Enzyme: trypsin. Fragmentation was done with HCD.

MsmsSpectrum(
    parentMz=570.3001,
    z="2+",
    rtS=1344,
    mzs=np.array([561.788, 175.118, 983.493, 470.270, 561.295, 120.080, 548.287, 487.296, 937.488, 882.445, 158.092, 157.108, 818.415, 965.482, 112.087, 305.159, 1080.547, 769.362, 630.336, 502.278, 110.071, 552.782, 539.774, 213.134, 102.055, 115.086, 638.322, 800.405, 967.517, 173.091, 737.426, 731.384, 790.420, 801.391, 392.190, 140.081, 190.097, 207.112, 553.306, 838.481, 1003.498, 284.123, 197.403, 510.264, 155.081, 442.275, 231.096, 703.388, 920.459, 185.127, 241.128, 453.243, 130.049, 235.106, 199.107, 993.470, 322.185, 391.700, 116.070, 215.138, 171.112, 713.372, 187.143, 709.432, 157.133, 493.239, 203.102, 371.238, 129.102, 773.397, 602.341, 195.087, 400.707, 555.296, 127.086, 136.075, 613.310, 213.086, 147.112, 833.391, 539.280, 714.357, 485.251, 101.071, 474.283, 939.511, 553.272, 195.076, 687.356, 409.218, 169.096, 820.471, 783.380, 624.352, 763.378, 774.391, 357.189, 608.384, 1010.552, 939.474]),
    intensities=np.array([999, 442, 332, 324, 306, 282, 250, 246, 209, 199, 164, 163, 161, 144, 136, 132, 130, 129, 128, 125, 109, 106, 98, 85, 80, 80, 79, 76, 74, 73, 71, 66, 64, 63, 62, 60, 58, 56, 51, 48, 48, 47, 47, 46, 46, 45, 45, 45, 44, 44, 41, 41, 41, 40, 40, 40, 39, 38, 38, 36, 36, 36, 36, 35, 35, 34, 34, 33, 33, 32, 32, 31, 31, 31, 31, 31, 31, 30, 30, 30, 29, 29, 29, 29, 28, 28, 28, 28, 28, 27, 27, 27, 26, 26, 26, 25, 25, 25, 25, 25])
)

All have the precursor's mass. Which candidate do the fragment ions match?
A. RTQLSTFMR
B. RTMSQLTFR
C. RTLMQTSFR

Best fit: C
Count the b and y ions that match: 4 for A, 6 for B and 14 for C.

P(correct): 0.99
Peaks accounted for:
y1: 175.118
y2: 322.185
y3: 409.218
y4: 510.264
y5: 638.322
y6: 769.362
y7: 882.445
y8: 983.493
b3: 371.238
b4: 502.278
b5: 630.336
b6: 731.384
b7: 818.415
b8: 965.482
y1-H2O: 157.108
y1-NH3: 158.092
y2-NH3: 305.159
y3-NH3: 392.190
y4-NH3: 493.239
b2-NH3: 241.128
b4-NH3: 485.251
b5-NH3: 613.310
b6-H2O: 713.372
b6-NH3: 714.357
b6-H2O 2+: 357.189
b7-H2O: 800.405
b7-NH3: 801.391
b7-H2O 2+: 400.707
a4: 474.283
a5: 602.341
a6: 703.388
a7: 790.420
a8: 937.488
prec-H2O 2+: 561.295
prec-NH3 2+: 561.788
int. TL-CO: 187.143
int. SF-CO: 207.112
int. TL: 215.138
int. SF: 235.106
imm Q: 101.071
imm R-NH3: 112.087
imm F: 120.080